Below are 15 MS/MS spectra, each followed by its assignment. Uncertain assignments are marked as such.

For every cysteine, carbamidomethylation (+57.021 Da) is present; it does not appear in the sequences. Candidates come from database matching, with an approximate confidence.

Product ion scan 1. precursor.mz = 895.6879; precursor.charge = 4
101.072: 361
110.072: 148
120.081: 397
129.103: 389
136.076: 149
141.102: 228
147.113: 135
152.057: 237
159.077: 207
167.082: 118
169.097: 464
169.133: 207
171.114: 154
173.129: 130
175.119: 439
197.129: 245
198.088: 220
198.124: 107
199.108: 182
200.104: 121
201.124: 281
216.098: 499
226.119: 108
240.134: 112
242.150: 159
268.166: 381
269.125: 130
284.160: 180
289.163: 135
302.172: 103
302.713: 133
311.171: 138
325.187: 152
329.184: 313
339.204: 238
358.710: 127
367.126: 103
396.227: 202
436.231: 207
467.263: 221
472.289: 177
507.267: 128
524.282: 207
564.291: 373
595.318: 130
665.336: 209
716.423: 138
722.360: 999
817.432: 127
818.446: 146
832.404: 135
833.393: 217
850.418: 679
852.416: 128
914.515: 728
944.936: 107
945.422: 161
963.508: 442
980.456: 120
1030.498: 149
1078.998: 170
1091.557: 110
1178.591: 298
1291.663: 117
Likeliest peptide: not identified

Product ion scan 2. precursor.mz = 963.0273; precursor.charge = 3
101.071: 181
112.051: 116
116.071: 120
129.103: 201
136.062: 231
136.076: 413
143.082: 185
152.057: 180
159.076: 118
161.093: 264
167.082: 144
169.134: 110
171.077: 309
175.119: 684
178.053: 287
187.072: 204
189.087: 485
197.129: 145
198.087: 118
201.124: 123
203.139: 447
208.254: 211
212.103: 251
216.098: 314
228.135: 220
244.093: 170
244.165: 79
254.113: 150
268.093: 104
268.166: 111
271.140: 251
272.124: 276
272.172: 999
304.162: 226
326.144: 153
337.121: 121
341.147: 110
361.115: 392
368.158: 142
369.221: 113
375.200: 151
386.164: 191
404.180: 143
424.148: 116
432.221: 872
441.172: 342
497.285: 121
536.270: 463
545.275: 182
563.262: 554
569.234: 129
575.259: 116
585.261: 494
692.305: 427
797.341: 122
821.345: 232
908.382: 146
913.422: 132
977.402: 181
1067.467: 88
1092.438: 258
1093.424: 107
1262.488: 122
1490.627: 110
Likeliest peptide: unknown

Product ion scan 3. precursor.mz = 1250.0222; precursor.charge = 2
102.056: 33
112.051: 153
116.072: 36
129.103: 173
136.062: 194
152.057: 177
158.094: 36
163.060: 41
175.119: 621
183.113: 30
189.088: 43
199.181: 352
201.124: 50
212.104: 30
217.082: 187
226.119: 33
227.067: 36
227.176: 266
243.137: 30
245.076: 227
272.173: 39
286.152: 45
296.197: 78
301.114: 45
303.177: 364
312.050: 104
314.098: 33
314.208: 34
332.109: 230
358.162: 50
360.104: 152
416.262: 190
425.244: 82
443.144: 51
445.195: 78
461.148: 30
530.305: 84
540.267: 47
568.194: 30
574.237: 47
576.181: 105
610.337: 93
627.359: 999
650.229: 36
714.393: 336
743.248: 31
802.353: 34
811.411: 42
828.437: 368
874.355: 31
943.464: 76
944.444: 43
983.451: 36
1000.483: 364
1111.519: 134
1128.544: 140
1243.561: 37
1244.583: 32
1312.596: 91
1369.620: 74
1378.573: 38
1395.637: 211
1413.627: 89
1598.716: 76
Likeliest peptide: not identified

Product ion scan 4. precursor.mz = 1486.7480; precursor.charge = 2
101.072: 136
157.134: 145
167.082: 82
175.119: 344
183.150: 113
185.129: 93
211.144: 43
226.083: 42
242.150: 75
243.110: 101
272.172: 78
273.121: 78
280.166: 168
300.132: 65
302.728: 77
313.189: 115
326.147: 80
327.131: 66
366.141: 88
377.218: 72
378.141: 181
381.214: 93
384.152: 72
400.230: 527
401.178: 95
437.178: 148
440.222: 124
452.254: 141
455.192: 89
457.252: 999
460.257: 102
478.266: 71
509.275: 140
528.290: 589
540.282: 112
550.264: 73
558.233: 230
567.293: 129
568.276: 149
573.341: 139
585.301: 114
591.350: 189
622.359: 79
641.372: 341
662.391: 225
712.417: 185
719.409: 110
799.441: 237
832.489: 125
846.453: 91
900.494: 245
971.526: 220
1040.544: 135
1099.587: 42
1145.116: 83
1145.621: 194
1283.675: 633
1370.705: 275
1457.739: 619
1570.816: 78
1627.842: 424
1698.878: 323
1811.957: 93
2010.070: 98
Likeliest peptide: unknown

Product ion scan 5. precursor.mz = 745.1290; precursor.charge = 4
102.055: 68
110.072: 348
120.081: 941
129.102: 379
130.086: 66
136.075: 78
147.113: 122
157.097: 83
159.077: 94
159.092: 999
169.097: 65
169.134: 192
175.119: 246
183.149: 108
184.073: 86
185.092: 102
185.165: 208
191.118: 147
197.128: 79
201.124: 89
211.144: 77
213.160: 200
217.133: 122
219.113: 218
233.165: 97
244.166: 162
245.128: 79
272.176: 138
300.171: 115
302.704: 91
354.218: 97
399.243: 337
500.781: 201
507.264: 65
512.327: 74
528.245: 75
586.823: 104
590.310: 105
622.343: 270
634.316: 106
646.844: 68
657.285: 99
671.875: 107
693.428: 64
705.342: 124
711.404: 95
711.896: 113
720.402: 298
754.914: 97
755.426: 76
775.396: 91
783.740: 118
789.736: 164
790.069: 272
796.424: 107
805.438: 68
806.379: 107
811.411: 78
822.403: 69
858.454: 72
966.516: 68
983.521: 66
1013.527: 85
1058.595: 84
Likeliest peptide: no reliable match

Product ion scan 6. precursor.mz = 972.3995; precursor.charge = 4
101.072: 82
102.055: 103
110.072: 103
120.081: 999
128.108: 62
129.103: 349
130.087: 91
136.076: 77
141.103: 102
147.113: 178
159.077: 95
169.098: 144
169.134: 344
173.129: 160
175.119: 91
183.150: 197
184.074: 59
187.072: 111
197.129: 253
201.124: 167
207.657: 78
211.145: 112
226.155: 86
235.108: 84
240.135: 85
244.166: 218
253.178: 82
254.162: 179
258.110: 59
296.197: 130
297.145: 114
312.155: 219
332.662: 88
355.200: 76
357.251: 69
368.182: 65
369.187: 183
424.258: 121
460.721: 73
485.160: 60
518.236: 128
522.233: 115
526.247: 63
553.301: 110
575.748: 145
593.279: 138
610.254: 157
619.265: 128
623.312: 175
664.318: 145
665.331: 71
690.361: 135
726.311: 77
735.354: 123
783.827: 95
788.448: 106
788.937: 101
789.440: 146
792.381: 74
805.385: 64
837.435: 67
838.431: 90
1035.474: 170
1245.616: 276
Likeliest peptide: none found

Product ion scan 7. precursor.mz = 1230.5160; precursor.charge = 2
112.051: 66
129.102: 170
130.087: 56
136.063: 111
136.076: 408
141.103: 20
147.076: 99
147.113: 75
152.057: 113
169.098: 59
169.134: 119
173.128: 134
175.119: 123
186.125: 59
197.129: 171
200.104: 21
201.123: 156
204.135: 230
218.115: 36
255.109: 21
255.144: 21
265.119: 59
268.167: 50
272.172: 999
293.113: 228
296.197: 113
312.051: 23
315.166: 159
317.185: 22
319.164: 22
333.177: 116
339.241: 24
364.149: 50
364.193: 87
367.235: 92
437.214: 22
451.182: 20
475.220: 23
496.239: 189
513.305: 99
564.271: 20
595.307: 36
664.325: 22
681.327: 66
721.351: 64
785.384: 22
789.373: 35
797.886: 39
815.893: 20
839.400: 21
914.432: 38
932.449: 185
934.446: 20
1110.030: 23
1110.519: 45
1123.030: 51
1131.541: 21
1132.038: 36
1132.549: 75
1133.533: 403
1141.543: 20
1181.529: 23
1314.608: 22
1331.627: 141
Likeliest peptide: no reliable match

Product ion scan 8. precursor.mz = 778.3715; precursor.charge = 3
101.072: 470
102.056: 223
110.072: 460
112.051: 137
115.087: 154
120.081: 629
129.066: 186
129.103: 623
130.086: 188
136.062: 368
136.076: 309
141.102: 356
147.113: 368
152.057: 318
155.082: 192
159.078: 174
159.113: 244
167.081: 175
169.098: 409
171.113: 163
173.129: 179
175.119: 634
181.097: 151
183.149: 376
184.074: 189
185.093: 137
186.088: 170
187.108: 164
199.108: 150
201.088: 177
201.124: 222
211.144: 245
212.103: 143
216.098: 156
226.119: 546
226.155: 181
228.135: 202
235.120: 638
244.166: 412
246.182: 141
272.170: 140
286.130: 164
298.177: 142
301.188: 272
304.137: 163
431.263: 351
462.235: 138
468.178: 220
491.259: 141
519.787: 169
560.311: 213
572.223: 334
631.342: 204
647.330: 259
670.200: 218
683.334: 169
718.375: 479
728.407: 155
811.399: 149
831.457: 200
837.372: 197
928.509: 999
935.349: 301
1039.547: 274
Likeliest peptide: not identified

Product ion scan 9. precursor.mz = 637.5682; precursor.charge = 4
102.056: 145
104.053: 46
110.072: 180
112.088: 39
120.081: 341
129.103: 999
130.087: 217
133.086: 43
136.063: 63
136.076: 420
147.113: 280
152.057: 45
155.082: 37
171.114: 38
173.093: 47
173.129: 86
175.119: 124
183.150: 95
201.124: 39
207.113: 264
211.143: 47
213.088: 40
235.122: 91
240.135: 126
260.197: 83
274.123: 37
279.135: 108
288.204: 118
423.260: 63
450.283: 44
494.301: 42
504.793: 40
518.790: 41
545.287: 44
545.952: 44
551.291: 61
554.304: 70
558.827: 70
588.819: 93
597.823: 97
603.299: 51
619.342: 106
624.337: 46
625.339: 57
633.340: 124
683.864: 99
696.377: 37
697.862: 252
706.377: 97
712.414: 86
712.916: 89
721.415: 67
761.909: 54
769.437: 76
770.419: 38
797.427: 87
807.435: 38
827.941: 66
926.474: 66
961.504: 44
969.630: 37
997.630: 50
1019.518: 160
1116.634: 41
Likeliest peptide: unassigned

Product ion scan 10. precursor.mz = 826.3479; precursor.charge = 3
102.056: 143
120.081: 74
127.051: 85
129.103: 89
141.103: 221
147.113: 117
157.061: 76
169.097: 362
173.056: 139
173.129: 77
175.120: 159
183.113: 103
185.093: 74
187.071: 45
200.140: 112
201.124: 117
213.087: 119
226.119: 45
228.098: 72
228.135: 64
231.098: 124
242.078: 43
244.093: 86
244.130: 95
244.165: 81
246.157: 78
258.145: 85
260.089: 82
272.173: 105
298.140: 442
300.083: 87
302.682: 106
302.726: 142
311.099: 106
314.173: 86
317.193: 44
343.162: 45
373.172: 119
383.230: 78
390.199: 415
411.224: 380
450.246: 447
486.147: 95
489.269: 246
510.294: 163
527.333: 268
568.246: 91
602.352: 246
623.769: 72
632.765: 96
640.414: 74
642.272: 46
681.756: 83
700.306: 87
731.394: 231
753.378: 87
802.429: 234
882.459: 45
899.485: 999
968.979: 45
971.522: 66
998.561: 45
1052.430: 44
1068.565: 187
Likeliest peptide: unknown

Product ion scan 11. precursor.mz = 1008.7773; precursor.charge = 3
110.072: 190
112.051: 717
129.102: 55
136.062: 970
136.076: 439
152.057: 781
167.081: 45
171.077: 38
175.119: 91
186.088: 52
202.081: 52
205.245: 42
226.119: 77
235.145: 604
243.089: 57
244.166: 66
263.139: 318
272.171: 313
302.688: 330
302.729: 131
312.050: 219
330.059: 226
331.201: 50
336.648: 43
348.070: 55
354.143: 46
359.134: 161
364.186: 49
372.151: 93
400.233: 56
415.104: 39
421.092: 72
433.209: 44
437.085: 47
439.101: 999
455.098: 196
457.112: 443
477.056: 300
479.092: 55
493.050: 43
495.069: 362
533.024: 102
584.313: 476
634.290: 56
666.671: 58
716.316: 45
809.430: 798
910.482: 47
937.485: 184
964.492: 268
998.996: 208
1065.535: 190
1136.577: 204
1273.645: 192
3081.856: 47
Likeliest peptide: YVTSNS[+79.9663]PTS[+79.9663]PTTVQQHAQQPQPSQPR (0.75); or YVTS[+79.9663]NSPTS[+79.9663]PTTVQQHAQQPQPSQPR (0.10); or YVTSNSPT[+79.9663]S[+79.9663]PTTVQQHAQQPQPSQPR (0.05)
The peaks do not settle the modification site.
Assigned peaks, taking the likeliest candidate:
110.072: 190 imm(H)
112.051: 717 ?
129.102: 55 ?
136.062: 970 ?
136.076: 439 imm(Y)
152.057: 781 ?
167.081: 45 ?
171.077: 38 ?
175.119: 91 y1
186.088: 52 ?
202.081: 52 ?
205.245: 42 ?
226.119: 77 ?
235.145: 604 a2
243.089: 57 ?
244.166: 66 ?
263.139: 318 b2
272.171: 313 y2
302.688: 330 ?
302.729: 131 ?
312.050: 219 ?
330.059: 226 ?
331.201: 50 ?
336.648: 43 ?
348.070: 55 ?
354.143: 46 ?
359.134: 161 ?
364.186: 49 b3
372.151: 93 ?
400.233: 56 y3
415.104: 39 ?
421.092: 72 ?
433.209: 44 b4-H2O
437.085: 47 ?
439.101: 999 ?
455.098: 196 ?
457.112: 443 ?
477.056: 300 ?
479.092: 55 ?
493.050: 43 ?
495.069: 362 ?
533.024: 102 ?
584.313: 476 y5
634.290: 56 b6-H3PO4
666.671: 58 ?
716.316: 45 ?
809.430: 798 y7
910.482: 47 ?
937.485: 184 y8
964.492: 268 y17++
998.996: 208 y18-H3PO4++
1065.535: 190 y9
1136.577: 204 y10
1273.645: 192 y11
3081.856: 47 ?

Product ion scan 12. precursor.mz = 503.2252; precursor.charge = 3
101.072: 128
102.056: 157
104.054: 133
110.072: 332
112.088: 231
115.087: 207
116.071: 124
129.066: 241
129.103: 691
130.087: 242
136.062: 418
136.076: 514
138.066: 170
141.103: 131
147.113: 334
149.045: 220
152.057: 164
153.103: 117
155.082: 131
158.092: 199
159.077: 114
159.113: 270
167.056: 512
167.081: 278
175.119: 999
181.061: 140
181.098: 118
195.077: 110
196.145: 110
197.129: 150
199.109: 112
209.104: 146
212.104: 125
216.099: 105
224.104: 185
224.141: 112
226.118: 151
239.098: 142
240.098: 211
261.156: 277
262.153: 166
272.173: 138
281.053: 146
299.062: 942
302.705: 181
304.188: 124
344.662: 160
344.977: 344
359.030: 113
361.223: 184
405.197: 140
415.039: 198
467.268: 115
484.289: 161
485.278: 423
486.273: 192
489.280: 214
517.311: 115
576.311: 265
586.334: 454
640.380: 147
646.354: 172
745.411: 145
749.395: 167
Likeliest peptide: QRSLS[+79.9663]VT[+79.9663]SQVSR (0.75); or QRS[+79.9663]LSVT[+79.9663]SQVSR (0.05); or QRS[+79.9663]LS[+79.9663]VTSQVSR (0.05); or QRSLSVT[+79.9663]S[+79.9663]QVSR (0.05)
The peaks do not settle the modification site.
Assigned peaks, taking the likeliest candidate:
101.072: 128 a1
102.056: 157 ?
104.054: 133 ?
110.072: 332 ?
112.088: 231 imm(R-NH3)
115.087: 207 ?
116.071: 124 ?
129.066: 241 ?
129.103: 691 ?
130.087: 242 ?
136.062: 418 ?
136.076: 514 ?
138.066: 170 ?
141.103: 131 ?
147.113: 334 ?
149.045: 220 ?
152.057: 164 ?
153.103: 117 ?
155.082: 131 ?
158.092: 199 y1-NH3
159.077: 114 ?
159.113: 270 ?
167.056: 512 ?
167.081: 278 ?
175.119: 999 y1
181.061: 140 ?
181.098: 118 ?
195.077: 110 ?
196.145: 110 ?
197.129: 150 ?
199.109: 112 ?
209.104: 146 ?
212.104: 125 ?
216.099: 105 ?
224.104: 185 ?
224.141: 112 ?
226.118: 151 ?
239.098: 142 ?
240.098: 211 ?
261.156: 277 ?
262.153: 166 y2
272.173: 138 ?
281.053: 146 ?
299.062: 942 ?
302.705: 181 ?
304.188: 124 ?
344.662: 160 ?
344.977: 344 ?
359.030: 113 ?
361.223: 184 y3
405.197: 140 ?
415.039: 198 ?
467.268: 115 b4-H2O
484.289: 161 ?
485.278: 423 b4
486.273: 192 b4 M+1
489.280: 214 y4
517.311: 115 ?
576.311: 265 y5
586.334: 454 ?
640.380: 147 ?
646.354: 172 ?
745.411: 145 ?
749.395: 167 ?

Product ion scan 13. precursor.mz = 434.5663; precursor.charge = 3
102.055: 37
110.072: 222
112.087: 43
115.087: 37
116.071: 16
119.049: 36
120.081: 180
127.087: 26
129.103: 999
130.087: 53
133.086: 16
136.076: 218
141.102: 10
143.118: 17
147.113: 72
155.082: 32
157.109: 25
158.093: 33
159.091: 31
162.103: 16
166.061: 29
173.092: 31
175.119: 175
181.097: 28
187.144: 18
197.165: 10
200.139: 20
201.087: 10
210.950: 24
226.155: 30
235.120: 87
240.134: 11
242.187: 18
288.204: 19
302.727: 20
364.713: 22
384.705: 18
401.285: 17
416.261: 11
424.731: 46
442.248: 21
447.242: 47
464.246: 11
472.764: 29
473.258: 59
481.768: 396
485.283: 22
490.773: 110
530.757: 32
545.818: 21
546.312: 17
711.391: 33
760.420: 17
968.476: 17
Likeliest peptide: LKPHSRS[+79.9663]QLR (0.65); or LKPHS[+79.9663]RSQLR (0.35)
The peaks do not settle the modification site.
Assigned peaks, taking the likeliest candidate:
102.055: 37 ?
110.072: 222 imm(H)
112.087: 43 imm(R-NH3)
115.087: 37 ?
116.071: 16 ?
119.049: 36 ?
120.081: 180 ?
127.087: 26 ?
129.103: 999 ?
130.087: 53 ?
133.086: 16 ?
136.076: 218 ?
141.102: 10 ?
143.118: 17 ?
147.113: 72 ?
155.082: 32 ?
157.109: 25 y1-H2O
158.093: 33 y1-NH3
159.091: 31 ?
162.103: 16 ?
166.061: 29 ?
173.092: 31 ?
175.119: 175 y1
181.097: 28 ?
187.144: 18 ?
197.165: 10 ?
200.139: 20 ?
201.087: 10 ?
210.950: 24 ?
226.155: 30 ?
235.120: 87 ?
240.134: 11 ?
242.187: 18 b2
288.204: 19 y2
302.727: 20 ?
364.713: 22 y6-H3PO4++
384.705: 18 ?
401.285: 17 ?
416.261: 11 y3
424.731: 46 ?
442.248: 21 ?
447.242: 47 ?
464.246: 11 ?
472.764: 29 ?
473.258: 59 ?
481.768: 396 y8-H3PO4++
485.283: 22 y4-H3PO4
490.773: 110 ?
530.757: 32 y8++
545.818: 21 y9-H3PO4++
546.312: 17 y9-H3PO4++ M+1
711.391: 33 ?
760.420: 17 ?
968.476: 17 ?

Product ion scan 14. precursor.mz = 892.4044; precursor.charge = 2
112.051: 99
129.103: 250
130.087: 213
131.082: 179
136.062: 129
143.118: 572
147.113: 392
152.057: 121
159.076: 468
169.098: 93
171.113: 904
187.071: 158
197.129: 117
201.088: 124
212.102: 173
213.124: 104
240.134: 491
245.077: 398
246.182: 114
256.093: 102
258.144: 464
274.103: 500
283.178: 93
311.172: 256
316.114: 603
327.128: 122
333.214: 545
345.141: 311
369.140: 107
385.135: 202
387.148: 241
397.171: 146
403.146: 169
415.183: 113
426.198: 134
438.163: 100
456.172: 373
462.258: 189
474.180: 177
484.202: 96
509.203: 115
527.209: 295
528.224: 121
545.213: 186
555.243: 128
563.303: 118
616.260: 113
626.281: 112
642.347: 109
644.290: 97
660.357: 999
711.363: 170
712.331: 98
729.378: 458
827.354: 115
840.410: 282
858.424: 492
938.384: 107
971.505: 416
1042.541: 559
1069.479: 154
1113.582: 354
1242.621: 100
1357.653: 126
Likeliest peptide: VASADEAALES[+79.9663]PTESVK (0.99)
Assigned peaks:
112.051: 99 ?
129.103: 250 y1-H2O
130.087: 213 y1-NH3
131.082: 179 internal AS-CO
136.062: 129 ?
143.118: 572 a2
147.113: 392 y1
152.057: 121 ?
159.076: 468 internal AS
169.098: 93 ?
171.113: 904 b2
187.071: 158 internal AD
197.129: 117 ?
201.088: 124 internal EA
212.102: 173 ?
213.124: 104 ?
240.134: 491 b3-H2O
245.077: 398 internal DE
246.182: 114 y2
256.093: 102 internal SAD-H2O
258.144: 464 b3
274.103: 500 internal SAD
283.178: 93 ?
311.172: 256 b4-H2O
316.114: 603 internal ADE
327.128: 122 ?
333.214: 545 y3
345.141: 311 internal ASAD
369.140: 107 ?
385.135: 202 ?
387.148: 241 internal ADEA
397.171: 146 ?
403.146: 169 internal SADE
415.183: 113 internal PTES
426.198: 134 b5-H2O
438.163: 100 ?
456.172: 373 ?
462.258: 189 y4
474.180: 177 ?
484.202: 96 ?
509.203: 115 ?
527.209: 295 ?
528.224: 121 ?
545.213: 186 ?
555.243: 128 b6-H2O
563.303: 118 y5
616.260: 113 ?
626.281: 112 b7-H2O
642.347: 109 y6-H2O
644.290: 97 b7
660.357: 999 y6
711.363: 170 ?
712.331: 98 ?
729.378: 458 y7-H3PO4
827.354: 115 y7
840.410: 282 ?
858.424: 492 y8-H3PO4
938.384: 107 y8-H2O
971.505: 416 y9-H3PO4
1042.541: 559 y10-H3PO4
1069.479: 154 y9
1113.582: 354 y11-H3PO4
1242.621: 100 y12-H3PO4
1357.653: 126 y13-H3PO4

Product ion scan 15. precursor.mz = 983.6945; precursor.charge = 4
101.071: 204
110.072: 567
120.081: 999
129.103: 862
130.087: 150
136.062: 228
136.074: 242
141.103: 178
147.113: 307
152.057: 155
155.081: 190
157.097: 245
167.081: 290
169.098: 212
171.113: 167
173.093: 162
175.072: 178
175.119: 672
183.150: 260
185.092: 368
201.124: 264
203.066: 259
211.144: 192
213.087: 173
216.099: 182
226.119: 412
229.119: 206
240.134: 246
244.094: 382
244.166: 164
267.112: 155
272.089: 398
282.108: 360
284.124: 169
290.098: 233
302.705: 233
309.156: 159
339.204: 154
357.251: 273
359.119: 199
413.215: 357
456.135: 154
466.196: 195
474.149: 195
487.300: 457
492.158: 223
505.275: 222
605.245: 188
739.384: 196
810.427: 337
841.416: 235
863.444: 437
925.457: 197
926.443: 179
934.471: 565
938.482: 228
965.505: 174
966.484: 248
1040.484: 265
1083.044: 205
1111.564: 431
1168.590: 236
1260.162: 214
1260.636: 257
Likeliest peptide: no confident match

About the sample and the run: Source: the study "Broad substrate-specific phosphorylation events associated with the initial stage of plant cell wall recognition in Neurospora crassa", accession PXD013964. Organism of origin: Neurospora crassa. Spectra were acquired on Q Exactive.